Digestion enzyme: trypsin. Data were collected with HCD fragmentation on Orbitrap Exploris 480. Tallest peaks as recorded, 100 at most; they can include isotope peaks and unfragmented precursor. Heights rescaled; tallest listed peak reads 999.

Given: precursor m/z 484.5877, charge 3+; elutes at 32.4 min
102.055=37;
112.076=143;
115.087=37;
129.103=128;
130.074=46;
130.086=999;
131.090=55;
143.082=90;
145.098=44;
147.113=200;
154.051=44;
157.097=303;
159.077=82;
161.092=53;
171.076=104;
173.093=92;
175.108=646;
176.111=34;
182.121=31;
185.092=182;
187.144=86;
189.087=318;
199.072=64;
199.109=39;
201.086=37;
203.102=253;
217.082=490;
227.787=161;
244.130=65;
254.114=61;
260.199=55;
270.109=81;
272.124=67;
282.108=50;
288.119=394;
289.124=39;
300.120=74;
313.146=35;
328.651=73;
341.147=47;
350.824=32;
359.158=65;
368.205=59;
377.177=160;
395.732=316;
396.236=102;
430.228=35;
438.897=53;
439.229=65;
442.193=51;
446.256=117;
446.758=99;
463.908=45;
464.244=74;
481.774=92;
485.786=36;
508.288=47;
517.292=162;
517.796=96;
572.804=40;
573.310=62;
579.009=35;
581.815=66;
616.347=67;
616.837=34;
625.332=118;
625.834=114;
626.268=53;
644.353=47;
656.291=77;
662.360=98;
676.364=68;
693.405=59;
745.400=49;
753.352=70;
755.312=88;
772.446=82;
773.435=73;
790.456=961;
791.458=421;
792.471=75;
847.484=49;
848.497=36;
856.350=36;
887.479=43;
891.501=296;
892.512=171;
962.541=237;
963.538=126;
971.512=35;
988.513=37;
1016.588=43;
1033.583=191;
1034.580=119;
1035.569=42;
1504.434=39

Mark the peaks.
y1 +K (147.11), y2 +L (260.20), y5 +NRY (693.41), y6 +P (790.46), y6^2 (395.73), y7 +T (891.50), y7^2 (446.26), y8 +A (962.54), y8^2 (481.77), y9 +A (1033.58), y9^2 (517.29), y10^2 +E (581.82), y11^2 +S (625.33), b2 +TT (203.10), y1-H2O (129.10), y1-NH3 (130.09), y6-NH3 (773.44), y9-H2O^2 (508.29), y10-H2O^2 (572.80), b2-H2O (185.09), b3-H2O (272.12), a2 (175.11), int(AA-CO) (115.09), int(AA) (143.08), int(AT-CO) (145.10), int(TS-CO) (161.09), int(TS-H2O) (171.08), int(AT) (173.09), int(TS) (189.09), int(SE-H2O) (199.07), int(TP) (199.11), int(EA) (201.09), int(SE) (217.08), int(AAT) (244.13), int(SEA-H2O) (270.11), int(SEA) (288.12), int(SEAA) (359.16), int(PNR) (368.21), int(PNRYL) (644.35), immonium E (102.06), y1-NH3 M+1 (131.09), a2 M+1 (176.11), int(SEA) M+1 (289.12), y6^2 M+1 (396.24), y7^2 M+1 (446.76), y9^2 M+1 (517.80), y11^2 M+1 (625.83), y6 M+1 (791.46), y7 M+1 (892.51), y8 M+1 (963.54), y9 M+1 (1034.58)

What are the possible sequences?
TTSEAATPNRYLK (0.99)

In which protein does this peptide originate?
Myomesin 2 (Myom2, Q14BI5), residues 861 to 873.

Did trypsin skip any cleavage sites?
1, namely after R10.

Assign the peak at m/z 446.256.
That peak, m/z 446.256, is y7^2: the last 7 residues (TPNRYLK), charge 2+.